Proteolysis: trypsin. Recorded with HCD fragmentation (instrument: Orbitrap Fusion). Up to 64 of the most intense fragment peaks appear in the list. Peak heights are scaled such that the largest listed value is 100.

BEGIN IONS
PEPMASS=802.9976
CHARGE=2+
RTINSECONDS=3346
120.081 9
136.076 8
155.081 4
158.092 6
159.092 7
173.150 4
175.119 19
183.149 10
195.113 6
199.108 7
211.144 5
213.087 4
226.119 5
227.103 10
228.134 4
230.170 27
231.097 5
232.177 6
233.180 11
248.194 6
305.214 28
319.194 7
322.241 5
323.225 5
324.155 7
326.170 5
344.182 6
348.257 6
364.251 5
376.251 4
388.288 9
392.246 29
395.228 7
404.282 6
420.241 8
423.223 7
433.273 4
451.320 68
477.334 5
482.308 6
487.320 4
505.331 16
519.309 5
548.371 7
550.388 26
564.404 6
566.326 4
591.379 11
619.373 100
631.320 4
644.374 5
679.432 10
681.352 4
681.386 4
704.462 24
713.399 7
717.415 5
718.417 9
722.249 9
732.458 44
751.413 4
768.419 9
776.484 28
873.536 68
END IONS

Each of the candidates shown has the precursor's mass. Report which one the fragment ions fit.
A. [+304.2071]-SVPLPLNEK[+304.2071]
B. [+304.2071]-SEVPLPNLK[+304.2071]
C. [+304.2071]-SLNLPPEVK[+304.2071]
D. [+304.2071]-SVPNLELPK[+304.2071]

C, peptide [+304.2071]-SLNLPPEVK[+304.2071].

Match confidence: very high, 99%
Explained peaks:
- LP-CO internal, 183.15
- PP internal, 195.11
- PE-CO internal, 199.11
- LP internal, 211.14
- PE internal, 227.10
- LN internal, 228.13
- cleaved tag, 305.21
- PPE internal, 324.16
- PEV internal, 326.17
- a1, 364.25
- b1, 392.25
- PPEV internal, 423.22
- y1, 451.32
- a2, 477.33
- b2-H2O, 487.32
- b2, 505.33
- y2, 550.39
- a3, 591.38
- b3, 619.37
- y3, 679.43
- a4, 704.46
- b4, 732.46
- y4, 776.48
- y5, 873.54